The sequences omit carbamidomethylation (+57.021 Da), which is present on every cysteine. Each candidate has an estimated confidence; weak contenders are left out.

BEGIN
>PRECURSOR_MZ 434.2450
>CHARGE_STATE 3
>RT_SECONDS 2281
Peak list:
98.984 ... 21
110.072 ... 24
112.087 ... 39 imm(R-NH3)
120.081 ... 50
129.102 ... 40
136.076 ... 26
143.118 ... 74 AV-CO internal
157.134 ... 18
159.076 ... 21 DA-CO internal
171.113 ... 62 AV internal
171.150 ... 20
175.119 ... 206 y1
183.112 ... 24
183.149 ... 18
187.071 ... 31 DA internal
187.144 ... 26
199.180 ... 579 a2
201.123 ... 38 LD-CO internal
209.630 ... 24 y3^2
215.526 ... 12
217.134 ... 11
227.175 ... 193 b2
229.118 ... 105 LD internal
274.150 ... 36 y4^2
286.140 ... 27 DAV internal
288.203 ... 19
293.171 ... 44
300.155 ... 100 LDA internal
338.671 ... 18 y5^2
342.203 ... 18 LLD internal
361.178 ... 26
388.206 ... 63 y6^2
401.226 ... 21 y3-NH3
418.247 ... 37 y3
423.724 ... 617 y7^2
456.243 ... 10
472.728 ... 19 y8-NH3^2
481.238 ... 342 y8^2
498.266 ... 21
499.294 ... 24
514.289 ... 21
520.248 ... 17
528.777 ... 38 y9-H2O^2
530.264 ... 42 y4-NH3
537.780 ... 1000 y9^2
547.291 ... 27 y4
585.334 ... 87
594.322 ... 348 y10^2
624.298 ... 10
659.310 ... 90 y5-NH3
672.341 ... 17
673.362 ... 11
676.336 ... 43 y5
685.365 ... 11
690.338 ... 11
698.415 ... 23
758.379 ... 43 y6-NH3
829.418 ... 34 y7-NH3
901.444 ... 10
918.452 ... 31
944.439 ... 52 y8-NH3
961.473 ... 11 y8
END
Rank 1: LLLDAVEESRR
How sure: 99%
Other contenders: -
Precursor mass error: -1.1 ppm
Bonds covered: 9 of 10
Taxon: Frankia alni
Order not fixed by the main ion series: S9-R10

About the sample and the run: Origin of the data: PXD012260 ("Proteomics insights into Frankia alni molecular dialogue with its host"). The sample was sourced from Frankia alni ACN14a. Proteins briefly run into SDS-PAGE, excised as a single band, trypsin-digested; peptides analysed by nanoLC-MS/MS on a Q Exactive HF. The enzyme used for digestion was trypsin.